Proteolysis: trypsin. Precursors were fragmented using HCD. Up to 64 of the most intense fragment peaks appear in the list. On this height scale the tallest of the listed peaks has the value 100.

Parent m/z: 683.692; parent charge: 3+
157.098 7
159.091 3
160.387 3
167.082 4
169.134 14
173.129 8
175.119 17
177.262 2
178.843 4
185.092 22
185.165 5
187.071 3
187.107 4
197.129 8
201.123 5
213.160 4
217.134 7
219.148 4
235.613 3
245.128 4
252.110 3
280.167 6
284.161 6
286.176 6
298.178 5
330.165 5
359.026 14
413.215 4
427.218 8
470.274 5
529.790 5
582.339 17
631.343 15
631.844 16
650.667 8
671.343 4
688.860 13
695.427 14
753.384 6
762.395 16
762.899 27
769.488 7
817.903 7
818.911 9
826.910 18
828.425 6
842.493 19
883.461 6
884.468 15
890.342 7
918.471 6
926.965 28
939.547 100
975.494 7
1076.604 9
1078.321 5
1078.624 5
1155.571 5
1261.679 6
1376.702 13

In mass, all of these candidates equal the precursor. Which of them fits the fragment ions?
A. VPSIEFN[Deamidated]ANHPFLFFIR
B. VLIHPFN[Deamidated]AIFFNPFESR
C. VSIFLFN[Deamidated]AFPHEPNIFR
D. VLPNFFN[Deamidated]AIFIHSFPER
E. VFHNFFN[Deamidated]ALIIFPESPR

Pick A, VPSIEFN[Deamidated]ANHPFLFFIR. How many b and y ions does each candidate match? 18 for A, 3 for B, 3 for C, 3 for D and 2 for E.

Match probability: 95%
Peak identities: 157.098 is internal PS-28, 167.082 is internal PS-18, 169.134 is a2, 173.129 is internal SI-28, 175.119 is y1, 185.092 is internal PS, 187.071 is internal N[Deamidated]A, 197.129 is b2, 201.123 is internal SI, 217.134 is internal PF-28, 245.128 is internal PF, 252.110 is internal NH, 280.167 is internal PSI-18, 284.161 is b3, 298.178 is internal PSI, 330.165 is internal SIE, 427.218 is internal PSIE, 470.274 is y7^2+, 582.339 is y4, 631.343 is y10^2+, 631.844 is y10^2+ isotope, 650.667 is y16^3+, 688.860 is y11^2+, 695.427 is y5, 762.395 is y12^2+, 762.899 is y12^2+ isotope, 817.903 is y13-18^2+, 826.910 is y13^2+, 842.493 is y6, 883.461 is y14^2+, 918.471 is y15-17^2+, 926.965 is y15^2+, 939.547 is y7, 975.494 is y16^2+, 1076.604 is y8, 1261.679 is y10, 1376.702 is y11